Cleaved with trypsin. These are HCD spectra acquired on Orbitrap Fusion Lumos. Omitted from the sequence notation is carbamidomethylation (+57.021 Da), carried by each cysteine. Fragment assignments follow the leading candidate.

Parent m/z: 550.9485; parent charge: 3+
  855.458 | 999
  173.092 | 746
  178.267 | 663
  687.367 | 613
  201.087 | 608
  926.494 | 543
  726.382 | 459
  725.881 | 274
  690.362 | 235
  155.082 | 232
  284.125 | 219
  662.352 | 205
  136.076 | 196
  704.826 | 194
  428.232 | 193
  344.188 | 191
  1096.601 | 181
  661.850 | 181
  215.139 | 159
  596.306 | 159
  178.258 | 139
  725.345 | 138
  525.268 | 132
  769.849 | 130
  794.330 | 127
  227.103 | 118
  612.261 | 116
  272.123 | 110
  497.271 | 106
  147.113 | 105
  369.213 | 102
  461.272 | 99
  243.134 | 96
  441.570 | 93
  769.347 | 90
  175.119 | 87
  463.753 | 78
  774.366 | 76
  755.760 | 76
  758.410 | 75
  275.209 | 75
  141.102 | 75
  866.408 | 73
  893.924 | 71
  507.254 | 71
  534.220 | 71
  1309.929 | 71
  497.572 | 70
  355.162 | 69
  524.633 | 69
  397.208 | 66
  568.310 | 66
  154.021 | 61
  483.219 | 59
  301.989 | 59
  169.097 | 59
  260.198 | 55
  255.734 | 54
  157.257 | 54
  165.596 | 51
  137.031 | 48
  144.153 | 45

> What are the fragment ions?
y1 +K 147.11; y2 +K 275.21; y4 +GE 461.27; y6 +PE 687.37; y6^2 344.19; y7 +A 758.41; y8 +P 855.46; y8^2 428.23; y9 +A 926.49; y9^2 463.75; y11 +GI 1096.60; y13^2 +PE 661.85; y14^2 +G 690.36; y15^2 +A 725.88; b2 +AE 201.09; b3 +A 272.12; b7 612.26; b8 +I 725.35; a2 173.09; internal AP-CO 141.10; internal GP 155.08; internal AP 169.10; internal PE 227.10; internal GPE 284.13; internal EAGP 355.16; internal PEGI 397.21; y13^2 isotope 662.35; y15^2 isotope 726.38

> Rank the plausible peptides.
AEAGPEGIAPAPEGEKK
Certainty: firm
Competing matches: none

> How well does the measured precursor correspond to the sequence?
The mass error is -1.4 ppm, as the calculated m/z is 550.9493.

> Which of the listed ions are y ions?
y1, y2, y4, y6, y7, y8, y9, y11, y13, y14 and y15.

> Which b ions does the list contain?
b2, b3, b7 and b8.